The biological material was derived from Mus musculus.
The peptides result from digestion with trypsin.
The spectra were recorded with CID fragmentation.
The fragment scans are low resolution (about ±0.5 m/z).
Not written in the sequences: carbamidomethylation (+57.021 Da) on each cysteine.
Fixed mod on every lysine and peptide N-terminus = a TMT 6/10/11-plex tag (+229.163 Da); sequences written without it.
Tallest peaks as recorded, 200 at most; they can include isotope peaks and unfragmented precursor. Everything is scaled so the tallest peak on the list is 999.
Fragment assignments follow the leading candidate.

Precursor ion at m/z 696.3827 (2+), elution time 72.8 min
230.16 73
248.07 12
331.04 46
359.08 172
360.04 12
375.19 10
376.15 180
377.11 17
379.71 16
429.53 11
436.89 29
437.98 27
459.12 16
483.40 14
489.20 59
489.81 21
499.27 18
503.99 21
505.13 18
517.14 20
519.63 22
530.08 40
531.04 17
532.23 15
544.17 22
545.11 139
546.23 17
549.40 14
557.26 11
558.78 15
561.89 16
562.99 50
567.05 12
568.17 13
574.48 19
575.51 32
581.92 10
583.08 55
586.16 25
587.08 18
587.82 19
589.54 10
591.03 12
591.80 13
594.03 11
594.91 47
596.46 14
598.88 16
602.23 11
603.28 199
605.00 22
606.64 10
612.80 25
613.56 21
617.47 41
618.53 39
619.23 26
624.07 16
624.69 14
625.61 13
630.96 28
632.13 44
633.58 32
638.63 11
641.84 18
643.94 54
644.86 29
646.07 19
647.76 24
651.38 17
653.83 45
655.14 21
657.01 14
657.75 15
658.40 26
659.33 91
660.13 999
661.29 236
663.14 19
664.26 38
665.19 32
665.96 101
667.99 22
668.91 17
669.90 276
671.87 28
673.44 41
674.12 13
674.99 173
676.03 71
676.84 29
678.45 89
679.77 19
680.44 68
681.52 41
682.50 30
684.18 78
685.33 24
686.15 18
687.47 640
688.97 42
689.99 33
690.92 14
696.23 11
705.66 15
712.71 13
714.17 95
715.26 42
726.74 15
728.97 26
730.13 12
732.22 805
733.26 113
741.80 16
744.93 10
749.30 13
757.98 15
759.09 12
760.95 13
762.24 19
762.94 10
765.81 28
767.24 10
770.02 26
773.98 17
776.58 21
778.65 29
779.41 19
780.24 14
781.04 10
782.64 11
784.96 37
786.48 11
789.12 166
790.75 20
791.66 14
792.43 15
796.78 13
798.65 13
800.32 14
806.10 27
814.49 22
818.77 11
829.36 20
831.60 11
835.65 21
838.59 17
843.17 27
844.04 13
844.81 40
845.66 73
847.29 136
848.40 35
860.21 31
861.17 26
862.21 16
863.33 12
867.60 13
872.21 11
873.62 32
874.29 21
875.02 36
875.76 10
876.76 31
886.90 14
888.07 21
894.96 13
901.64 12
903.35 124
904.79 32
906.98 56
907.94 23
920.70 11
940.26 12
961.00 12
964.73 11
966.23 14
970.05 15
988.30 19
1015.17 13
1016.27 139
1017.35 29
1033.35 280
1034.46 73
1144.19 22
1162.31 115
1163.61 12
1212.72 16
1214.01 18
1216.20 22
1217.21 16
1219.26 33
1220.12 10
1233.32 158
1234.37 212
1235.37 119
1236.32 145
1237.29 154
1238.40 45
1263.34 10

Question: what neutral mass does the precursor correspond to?
The calculation (m/z − 1.00728) × 2 returns 1390.751 Da.

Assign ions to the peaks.
660.13 b3, 732.22 y4, 687.47 precursor-H2O++, 1033.35 y6, 661.29 b3 iso1, 603.28 y3, 376.15 y1, 359.08 b1, 789.12 b4, 545.11 b2, 1016.27 b6, 847.29 y5, 903.35 b5, 733.26 y4 iso1, 714.17 y4-H2O, 1034.46 y6 iso1, 489.20 y2, 331.04 a1, 632.13 a3, 848.40 y5 iso1, 1017.35 b6 iso1, 377.11 y1 iso1, 546.23 b2 iso1, 360.04 b1 iso1

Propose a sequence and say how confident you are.
EWDENLK 99%